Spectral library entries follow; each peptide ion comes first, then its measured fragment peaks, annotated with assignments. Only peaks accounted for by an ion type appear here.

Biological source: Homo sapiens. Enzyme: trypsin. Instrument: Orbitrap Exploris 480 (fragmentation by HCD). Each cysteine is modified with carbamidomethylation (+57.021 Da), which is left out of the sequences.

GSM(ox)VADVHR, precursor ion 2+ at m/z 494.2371
(110.071,0.102) immonium H
(117.066,0.054) a(2)
(145.061,0.078) b(2)
(175.119,0.284) y(1)
(228.097,0.029) b(3)-CH4SO
(274.086,0.152) b(3)-H2O
(292.096,0.349) b(3)
(312.178,0.159) y(2)
(363.170,0.079) a(4)
(373.154,0.027) b(4)-H2O
(391.164,0.069) b(4)
(411.246,0.282) y(3)
(433.728,0.026) y(8)-CH4SO++
(434.207,0.026) a(5)
(456.721,0.029) y(8)-H2O++
(462.205,0.044) b(5)
(462.238,0.342) precursor-CH4SO++
(465.726,0.060) y(8)++
(485.232,0.121) precursor-H2O++
(526.273,0.373) y(4)
(580.283,0.025) y(5)-NH3
(597.310,1.000) y(5)
(696.379,0.659) y(6)
(779.417,0.042) y(7)-CH4SO
(843.415,0.046) y(7)
Confidence: secure

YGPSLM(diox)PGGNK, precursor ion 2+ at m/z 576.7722
(127.087,0.033) internal GP-CO
(129.102,0.071) y(1)-H2O
(136.076,0.382) immonium Y
(147.113,0.040) y(1)
(155.082,0.042) internal GP
(157.097,0.050) internal PS-CO
(185.092,0.068) internal PS
(193.097,0.057) a(2)
(201.123,0.032) internal SL
(221.092,0.104) b(2)
(242.113,0.022) internal GPS
(261.156,0.025) y(2)
(318.145,0.018) b(3)
(318.178,0.019) y(3)
(387.166,0.020) b(4)-H2O
(409.197,0.023) y(8)-H2O++
(455.225,0.025) y(5)-NH3
(457.724,0.025) y(9)-H2O++
(461.206,0.068) internal PSLM(diox)
(466.729,1.000) y(9)++
(472.252,0.333) y(5)
(486.236,0.034) y(10)-H2O++
(495.240,0.174) y(10)++
(568.262,0.026) precursor-NH3++
(635.282,0.180) y(6)
(663.282,0.026) b(6)-H2O
(748.365,0.172) y(7)
(835.398,0.229) y(8)
(932.450,0.163) y(9)
(989.472,0.208) y(10)
Confidence: probable